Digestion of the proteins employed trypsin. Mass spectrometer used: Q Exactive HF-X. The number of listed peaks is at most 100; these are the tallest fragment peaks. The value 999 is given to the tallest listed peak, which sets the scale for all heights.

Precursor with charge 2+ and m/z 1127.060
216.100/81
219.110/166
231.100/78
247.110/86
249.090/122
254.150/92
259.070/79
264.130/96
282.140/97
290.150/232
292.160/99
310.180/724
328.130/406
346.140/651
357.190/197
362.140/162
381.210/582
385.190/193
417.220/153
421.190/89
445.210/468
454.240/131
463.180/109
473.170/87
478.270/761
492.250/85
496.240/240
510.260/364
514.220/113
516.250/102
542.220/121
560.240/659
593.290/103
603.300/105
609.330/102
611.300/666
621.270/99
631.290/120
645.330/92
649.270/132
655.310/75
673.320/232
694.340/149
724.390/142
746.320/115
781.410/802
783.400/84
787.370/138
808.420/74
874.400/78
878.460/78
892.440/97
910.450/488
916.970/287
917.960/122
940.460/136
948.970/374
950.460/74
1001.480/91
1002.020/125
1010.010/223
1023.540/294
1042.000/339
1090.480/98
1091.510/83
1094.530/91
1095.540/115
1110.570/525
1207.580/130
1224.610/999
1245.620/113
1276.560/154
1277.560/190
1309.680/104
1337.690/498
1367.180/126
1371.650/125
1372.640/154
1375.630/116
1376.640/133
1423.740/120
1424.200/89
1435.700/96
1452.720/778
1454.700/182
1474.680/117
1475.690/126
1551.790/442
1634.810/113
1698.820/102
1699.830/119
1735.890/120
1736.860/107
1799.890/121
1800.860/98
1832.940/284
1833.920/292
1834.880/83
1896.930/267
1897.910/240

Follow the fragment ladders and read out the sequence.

The precursor, m/z 1127.060 with charge state 2+, has neutral mass 2252.105 Da.

The y ladder begins at 19.018 (water plus a proton) and is read from the C-terminus:
y2 310.180: +291.162 = maybe K + Y; order not shown
y3 381.210: +71.030 = A
y4 510.260: +129.050 = E
y5 611.300: +101.040 = T
y6 724.390: +113.090 = L/I
y7 781.410: +57.020 = G
y8 910.450: +129.040 = E
y9 1023.540: +113.090 = L/I
y10 1110.570: +87.030 = S
y11 1224.610: +114.040 = N
y12 1337.690: +113.080 = L/I
y13 1452.720: +115.030 = D
y14 1551.790: +99.070 = V
y15 1698.820: +147.030 = M(+15.99)
y17 1896.930: +198.110 = maybe P + T; order not shown
Between the last y ion and the whole peptide (MH+): 356.18 = a gap (residues unknown)

b ions read from the N-terminal end; the starting point is a proton (1.007):
b? 357.190: +356.183 = a gap (residues unknown)
b? 454.240: +97.050 = P

From b 454.240, y 1698.820 and the neutral mass: 101.06 = T

That gives (356.183 Da)PTM[Oxidation]VDLNSLEGLTEA(291.162 Da); these steps do not settle the rest. I and L are not distinguished.

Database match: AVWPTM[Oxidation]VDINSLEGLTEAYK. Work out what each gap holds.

- AVW: calculated 356.185, observed 356.183
- YK: calculated 291.158, observed 291.162
The peptide's calculated mass is 2252.103 Da.

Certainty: confident
What each peak is:
m/z 1224.610: y11
m/z 781.410: y7
m/z 1452.720: y13
m/z 310.180: y2
m/z 611.300: y5
m/z 560.240: int. PTM[Oxidation]VD
m/z 346.140: int. PTM[Oxidation]
m/z 381.210: y3
m/z 1110.570: y10
m/z 1337.690: y12
m/z 910.450: y8
m/z 445.210: int. PTM[Oxidation]V
m/z 1551.790: y14
m/z 328.130: int. PTM[Oxidation]-H2O
m/z 948.970: y17 2+
m/z 510.260: y4
m/z 1042.000: y18 2+
m/z 1023.540: y9
m/z 916.970: y17-CH4SO 2+
m/z 1896.930: y17
m/z 673.320: int. PTM[Oxidation]VDI
m/z 1010.010: y18-CH4SO 2+
m/z 357.190: b3
m/z 385.190: int. WPT
m/z 1454.700: b13-H2O
m/z 362.140: int. M[Oxidation]VD
m/z 724.390: y6
m/z 940.460: y17-NH3 2+
m/z 454.240: b4
m/z 1207.580: y11-NH3
m/z 249.090: int. TM[Oxidation]
m/z 1799.890: y16
m/z 1699.830: y15 M+1
m/z 593.290: y5-H2O
m/z 1698.820: y15
m/z 892.440: y8-H2O
m/z 1435.700: y13-NH3
m/z 247.110: int. M[Oxidation]V
m/z 492.250: y4-H2O
m/z 783.400: b7-H2O